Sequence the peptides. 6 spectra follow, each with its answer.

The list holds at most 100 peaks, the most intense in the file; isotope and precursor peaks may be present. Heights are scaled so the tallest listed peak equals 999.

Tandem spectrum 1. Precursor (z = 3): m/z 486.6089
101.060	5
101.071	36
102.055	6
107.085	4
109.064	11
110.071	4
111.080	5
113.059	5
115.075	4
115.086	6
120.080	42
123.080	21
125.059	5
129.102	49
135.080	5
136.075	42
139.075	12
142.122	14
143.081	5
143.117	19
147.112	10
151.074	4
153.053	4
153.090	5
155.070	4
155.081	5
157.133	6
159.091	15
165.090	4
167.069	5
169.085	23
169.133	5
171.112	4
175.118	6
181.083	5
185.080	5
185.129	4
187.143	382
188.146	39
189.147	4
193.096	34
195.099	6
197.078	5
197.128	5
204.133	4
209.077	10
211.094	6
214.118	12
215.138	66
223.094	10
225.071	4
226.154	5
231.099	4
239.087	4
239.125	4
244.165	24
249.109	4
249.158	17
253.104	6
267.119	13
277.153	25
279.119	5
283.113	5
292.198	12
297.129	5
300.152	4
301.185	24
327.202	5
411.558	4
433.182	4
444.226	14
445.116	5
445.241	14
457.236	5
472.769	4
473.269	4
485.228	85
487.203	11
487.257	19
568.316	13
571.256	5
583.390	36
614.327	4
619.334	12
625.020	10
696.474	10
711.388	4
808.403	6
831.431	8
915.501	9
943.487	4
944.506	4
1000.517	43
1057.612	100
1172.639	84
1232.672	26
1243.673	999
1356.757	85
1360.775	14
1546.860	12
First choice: TIADIIRTC(cam)LGPK - 99%
Fragment assignments:
129.102	y1-H2O
143.117	LG-CO internal
147.112	y1
155.081	GP internal
157.133	IA-CO internal
171.112	LG internal
185.129	IA internal
187.143	a2
188.146	a2 13C
197.128	b2-H2O
215.138	b2
226.154	y2-H2O
244.165	y2
300.152	IAD internal
301.185	y3
472.769	y8^2+
473.269	y8^2+ 13C
1057.612	y9
1172.639	y10
1243.673	y11
1356.757	y12

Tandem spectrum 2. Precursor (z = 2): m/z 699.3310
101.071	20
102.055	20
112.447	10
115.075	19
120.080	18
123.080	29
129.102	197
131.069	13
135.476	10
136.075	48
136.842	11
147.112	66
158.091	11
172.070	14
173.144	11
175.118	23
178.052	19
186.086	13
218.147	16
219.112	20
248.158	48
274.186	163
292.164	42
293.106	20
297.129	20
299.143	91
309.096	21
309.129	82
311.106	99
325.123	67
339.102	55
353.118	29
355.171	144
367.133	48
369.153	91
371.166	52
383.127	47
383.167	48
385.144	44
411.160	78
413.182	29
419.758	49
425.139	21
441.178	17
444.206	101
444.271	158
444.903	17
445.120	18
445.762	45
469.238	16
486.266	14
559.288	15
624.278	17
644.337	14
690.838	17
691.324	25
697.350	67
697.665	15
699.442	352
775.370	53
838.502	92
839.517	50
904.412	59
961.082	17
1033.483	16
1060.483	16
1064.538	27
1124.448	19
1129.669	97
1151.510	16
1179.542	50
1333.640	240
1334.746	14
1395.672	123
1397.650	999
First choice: FAM(ox)KEMGTPDVR - 90%
Fragment assignments:
102.055	E immonium
120.080	F immonium
158.091	y1-NH3
175.118	y1
219.112	b2
274.186	y2
369.153	b6-NH3^2+
444.206	y8-NH3^2+
469.238	y4-NH3
486.266	y4
559.288	b5-CH4SO
644.337	y6
775.370	y7
904.412	y8
1179.542	y10
1397.650	precursor

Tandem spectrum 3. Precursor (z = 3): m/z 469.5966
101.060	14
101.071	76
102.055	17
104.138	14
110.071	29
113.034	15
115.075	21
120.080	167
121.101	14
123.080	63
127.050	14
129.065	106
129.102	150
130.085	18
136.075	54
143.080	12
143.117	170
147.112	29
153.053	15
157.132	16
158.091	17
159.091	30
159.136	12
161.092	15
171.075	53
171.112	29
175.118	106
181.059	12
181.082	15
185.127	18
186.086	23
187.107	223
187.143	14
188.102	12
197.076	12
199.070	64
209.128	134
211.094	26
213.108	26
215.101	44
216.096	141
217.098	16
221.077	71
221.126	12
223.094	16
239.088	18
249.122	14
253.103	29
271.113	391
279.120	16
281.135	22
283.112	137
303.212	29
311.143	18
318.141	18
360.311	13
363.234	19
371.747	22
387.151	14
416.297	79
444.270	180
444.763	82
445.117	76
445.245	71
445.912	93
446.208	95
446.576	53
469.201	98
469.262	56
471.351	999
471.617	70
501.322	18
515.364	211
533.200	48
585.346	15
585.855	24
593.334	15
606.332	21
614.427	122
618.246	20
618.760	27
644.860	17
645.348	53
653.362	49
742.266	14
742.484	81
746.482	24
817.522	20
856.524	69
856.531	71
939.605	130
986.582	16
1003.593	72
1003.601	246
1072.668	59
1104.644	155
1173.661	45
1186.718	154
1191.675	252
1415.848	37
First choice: TNSTFNQVVLKR - 99%
Fragment assignments:
101.071	Q immonium
120.080	F immonium
158.091	y1-NH3
175.118	y1
188.102	a2
199.070	b2-NH3
216.096	b2
217.098	b2 13C
303.212	y2
363.234	y6-NH3^2+
371.747	y6^2+
387.151	b4-NH3
416.297	y3
515.364	y4
614.427	y5
653.362	y11^2+
742.484	y6
856.531	y7
986.582	y8-NH3
1003.601	y8
1104.644	y9
1173.661	y10-H2O
1191.675	y10

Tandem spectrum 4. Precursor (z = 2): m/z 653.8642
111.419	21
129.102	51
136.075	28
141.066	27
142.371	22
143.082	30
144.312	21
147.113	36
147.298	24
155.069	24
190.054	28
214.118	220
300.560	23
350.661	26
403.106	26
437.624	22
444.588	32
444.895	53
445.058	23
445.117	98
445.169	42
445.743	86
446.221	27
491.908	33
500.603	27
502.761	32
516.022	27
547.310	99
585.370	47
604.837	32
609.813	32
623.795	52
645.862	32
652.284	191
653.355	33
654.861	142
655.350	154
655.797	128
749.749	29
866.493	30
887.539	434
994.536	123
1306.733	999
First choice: VNVGAGSHPNKVK - 90%
Fragment assignments:
129.102	y1-H2O
147.113	y1
214.118	b2
547.310	y11^2+
585.370	y5
866.493	y8
994.536	y10

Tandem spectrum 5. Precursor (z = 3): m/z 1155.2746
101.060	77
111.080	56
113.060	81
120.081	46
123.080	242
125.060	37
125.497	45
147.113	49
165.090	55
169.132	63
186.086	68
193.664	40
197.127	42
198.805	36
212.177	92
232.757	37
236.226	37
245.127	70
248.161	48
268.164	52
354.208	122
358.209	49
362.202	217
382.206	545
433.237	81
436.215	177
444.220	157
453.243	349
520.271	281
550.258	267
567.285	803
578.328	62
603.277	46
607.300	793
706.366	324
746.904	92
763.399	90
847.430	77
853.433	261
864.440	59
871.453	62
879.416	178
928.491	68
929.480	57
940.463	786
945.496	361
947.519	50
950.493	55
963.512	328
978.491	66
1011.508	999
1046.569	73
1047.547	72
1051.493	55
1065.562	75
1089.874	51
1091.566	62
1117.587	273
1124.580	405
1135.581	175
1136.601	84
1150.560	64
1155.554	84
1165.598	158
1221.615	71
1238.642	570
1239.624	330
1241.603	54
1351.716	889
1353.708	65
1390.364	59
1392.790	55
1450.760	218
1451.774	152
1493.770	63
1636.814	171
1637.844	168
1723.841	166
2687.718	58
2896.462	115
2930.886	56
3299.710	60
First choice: ANPVANPVTVTAPFIFTSGEVINLASFVSSANTK - 99%
Fragment assignments:
120.081	F immonium
147.113	y1
169.132	PV-CO internal
186.086	b2
197.127	PV internal
245.127	PF internal
248.161	y2
268.164	PVA internal
358.209	PFI internal
362.202	y3
382.206	b4
433.237	y4
436.215	b5-NH3
453.243	b5
520.271	y5
550.258	b6-NH3
567.285	b6
578.328	PVANPV internal
607.300	y6
706.366	y7
763.399	b8
847.430	b9-NH3
853.433	y8
864.440	b9
940.463	y9
945.496	b10-H2O
963.512	b10
1011.508	y10
1046.569	b11-H2O
1047.547	b11-NH3
1117.587	b12-H2O
1124.580	y11
1135.581	b12
1221.615	y12-NH3
1238.642	y12
1351.716	y13
1450.760	y14
1451.774	y14 13C
1636.814	y16
1723.841	y17
3299.710	b33-H2O

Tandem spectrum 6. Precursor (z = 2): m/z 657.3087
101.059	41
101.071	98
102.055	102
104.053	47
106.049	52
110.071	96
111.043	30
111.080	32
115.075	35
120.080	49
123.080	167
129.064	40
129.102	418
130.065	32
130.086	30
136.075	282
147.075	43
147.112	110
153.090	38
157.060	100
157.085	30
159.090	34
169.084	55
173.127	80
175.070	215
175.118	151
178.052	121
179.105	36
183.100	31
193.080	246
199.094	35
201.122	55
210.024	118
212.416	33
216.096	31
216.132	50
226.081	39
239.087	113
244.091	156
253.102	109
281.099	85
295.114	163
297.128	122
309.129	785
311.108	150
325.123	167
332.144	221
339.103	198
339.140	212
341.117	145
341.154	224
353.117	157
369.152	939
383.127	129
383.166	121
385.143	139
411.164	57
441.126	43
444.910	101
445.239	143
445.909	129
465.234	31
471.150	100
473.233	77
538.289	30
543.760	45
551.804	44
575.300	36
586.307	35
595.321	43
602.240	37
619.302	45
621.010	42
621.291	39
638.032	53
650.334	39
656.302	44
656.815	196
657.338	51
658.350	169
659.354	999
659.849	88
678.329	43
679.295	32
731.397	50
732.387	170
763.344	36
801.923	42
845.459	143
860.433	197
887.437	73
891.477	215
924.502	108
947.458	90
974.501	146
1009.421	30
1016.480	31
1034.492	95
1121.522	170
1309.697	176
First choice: IFRQWESSSSS - 90%
Fragment assignments:
101.071	Q immonium
102.055	E immonium
106.049	y1
120.080	F immonium
159.090	W immonium
175.070	y2-H2O
193.080	y2
465.234	b7-H2O^2+
731.397	b5
860.433	b6
947.458	b7
1016.480	b8-H2O
1034.492	b8
1121.522	b9

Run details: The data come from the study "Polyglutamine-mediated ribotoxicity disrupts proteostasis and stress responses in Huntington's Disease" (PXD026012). Species listed for the study: Homo sapiens and Mus musculus. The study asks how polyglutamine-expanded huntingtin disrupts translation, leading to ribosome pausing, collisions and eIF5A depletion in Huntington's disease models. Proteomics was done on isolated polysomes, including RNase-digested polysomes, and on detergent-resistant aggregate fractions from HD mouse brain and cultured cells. Enzyme used for proteolysis: trypsin. Fragments with a clear isotope pattern were recalculated as singly charged ions.